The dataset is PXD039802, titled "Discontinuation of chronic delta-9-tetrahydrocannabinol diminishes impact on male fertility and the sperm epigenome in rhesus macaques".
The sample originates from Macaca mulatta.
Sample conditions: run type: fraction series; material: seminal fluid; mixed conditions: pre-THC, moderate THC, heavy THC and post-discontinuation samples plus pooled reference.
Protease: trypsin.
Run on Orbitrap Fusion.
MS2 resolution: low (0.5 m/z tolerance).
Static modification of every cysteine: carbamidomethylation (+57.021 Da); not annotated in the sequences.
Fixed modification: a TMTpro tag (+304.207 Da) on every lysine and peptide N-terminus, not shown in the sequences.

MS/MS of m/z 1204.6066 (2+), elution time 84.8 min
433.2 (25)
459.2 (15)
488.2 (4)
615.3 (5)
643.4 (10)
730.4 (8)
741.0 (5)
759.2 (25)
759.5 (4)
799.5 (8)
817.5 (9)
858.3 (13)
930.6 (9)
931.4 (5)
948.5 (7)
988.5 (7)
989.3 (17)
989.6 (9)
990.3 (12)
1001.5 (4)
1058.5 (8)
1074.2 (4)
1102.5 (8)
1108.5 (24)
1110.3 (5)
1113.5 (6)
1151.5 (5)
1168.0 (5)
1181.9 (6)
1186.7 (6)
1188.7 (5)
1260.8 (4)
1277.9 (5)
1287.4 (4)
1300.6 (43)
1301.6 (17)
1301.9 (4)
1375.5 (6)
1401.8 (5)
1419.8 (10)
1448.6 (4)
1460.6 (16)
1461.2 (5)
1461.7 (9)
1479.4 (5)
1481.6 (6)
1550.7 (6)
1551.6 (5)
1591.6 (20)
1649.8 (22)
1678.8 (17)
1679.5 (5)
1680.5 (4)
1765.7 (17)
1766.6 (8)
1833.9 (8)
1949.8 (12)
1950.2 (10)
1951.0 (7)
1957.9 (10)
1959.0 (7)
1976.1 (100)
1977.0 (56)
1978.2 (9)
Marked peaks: y4 = 459.2, y7 = 759.2, y8 = 858.3, y9 = 989.3, y10 = 1102.5, y12 = 1300.6, y13 = 1460.6, y14 = 1591.6, y15 = 1678.8, y16 = 1765.7, y18 = 1976.1, y18(2+) = 988.5, b1 = 433.2, b3 = 643.4, b4 = 730.4, b5 = 817.5, b6 = 948.5, b7 = 1108.5, b10 = 1419.8, b11 = 1550.7, b12 = 1649.8, b15 = 1949.8, y11-NH3 = 1186.7, y18-H2O = 1957.9, b5-H2O = 799.5, b6-H2O = 930.6, b8-NH3 = 1188.7, b10-H2O = 1401.8, a3 = 615.3, y12 M+1 = 1301.6, b11 M+1 = 1551.6, y16 M+1 = 1766.6, y18 M+1 = 1977.0
First choice: QPLSSMCPTIMVGQDGQVR (0.99)
Elemental formula: C94[13C]7H171N27[15N]2O32S3
Calculated monoisotopic mass: 2407.1983 Da
Explained intensity: 75%
Neutral mass: 2407.199 Da
Order not fixed by the main ion series: P2-L3, P8-T9, G13-D15, G16-R19